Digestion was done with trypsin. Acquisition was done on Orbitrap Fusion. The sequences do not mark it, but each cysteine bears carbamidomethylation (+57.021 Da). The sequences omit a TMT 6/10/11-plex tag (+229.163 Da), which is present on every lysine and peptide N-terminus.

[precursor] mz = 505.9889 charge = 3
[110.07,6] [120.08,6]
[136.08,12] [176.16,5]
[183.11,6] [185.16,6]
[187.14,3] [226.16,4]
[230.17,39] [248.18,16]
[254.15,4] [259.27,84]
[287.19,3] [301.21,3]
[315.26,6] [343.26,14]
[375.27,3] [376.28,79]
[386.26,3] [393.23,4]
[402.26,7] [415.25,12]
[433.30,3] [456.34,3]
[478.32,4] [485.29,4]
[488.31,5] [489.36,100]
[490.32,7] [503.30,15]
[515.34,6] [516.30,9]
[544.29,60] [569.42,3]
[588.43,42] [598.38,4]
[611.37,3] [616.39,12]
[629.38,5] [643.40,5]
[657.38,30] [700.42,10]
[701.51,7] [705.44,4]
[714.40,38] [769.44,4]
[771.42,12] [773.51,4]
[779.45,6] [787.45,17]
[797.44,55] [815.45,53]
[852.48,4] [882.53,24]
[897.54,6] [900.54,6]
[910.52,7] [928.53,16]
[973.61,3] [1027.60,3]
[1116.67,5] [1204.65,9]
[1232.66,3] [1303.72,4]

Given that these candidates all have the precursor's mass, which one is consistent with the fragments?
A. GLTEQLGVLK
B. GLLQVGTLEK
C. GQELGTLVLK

GQELGTLVLK, choice C. A count of matched b and y ions gives 7 for A, 3 for B and 12 for C.

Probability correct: 0.99
Explained peaks: y1 (376.28) | y2 (489.36) | y3 (588.43) | y4 (701.51) | b1 (287.19) | b2 (415.25) | b3 (544.29) | b4 (657.38) | b5 (714.40) | b6 (815.45) | b7 (928.53) | b8 (1027.60) | y7-NH3^2 (478.32) | b6-H2O (797.44) | b7-H2O (910.52) | a3 (516.30) | a4 (629.38) | a6 (787.45) | a7 (900.54) | cleaved tag (230.17)